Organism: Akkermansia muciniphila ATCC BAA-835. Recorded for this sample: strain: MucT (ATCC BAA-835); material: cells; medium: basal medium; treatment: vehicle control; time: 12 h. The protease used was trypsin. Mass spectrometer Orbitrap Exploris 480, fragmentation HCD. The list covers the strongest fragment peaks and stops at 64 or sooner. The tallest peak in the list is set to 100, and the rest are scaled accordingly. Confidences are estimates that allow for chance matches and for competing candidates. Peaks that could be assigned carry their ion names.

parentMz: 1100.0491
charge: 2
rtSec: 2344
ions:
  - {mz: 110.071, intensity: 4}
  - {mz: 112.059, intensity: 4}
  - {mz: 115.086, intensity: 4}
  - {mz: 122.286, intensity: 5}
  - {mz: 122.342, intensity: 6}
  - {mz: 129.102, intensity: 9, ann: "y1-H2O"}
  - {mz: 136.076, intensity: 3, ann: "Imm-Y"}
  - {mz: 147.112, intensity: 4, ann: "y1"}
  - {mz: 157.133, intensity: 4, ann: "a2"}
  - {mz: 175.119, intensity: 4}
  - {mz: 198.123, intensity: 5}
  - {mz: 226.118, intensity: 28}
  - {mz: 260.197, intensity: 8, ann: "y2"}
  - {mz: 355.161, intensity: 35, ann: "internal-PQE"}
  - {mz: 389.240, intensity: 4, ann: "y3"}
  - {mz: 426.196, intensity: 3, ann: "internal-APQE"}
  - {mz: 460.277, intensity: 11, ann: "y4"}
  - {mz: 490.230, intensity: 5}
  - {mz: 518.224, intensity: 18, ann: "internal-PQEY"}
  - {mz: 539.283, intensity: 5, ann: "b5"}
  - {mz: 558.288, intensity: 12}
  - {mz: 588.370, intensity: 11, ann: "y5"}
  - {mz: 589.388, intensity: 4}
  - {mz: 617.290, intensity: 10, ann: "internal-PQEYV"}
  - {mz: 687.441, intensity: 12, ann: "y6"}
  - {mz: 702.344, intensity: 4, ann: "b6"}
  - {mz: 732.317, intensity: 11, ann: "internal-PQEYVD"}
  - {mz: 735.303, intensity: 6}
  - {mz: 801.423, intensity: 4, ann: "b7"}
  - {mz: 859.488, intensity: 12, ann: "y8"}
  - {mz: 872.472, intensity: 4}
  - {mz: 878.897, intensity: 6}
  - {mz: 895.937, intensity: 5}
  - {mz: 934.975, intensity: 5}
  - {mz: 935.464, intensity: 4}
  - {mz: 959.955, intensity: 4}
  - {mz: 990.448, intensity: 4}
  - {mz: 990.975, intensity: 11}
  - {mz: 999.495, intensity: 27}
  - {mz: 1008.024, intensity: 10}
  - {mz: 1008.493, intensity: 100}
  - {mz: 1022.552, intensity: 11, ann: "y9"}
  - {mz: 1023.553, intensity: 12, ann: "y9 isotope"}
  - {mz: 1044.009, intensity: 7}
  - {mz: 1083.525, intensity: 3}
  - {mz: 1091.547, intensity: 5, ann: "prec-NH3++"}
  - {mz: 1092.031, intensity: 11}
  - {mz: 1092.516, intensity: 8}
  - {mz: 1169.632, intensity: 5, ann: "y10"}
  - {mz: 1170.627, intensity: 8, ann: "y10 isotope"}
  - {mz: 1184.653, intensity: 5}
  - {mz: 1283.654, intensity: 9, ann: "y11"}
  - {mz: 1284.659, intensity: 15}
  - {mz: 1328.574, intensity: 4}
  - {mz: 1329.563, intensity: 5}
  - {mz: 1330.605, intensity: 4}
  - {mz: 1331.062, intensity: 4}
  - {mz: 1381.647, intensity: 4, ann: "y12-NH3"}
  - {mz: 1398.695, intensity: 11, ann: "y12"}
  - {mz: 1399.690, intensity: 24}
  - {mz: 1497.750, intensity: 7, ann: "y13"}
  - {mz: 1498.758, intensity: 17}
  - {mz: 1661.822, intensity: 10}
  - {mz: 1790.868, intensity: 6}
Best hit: LAPQEYVDNFYGDVKAEIK
Probability: 99%
Other possibilities: none found
PTMs: none | Chemical formula: C101H151N23O32 | Explained intensity: 38% | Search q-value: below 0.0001 | Species: Akkermansia muciniphila | Residues the ladder does not order: L1-E5, G12-D13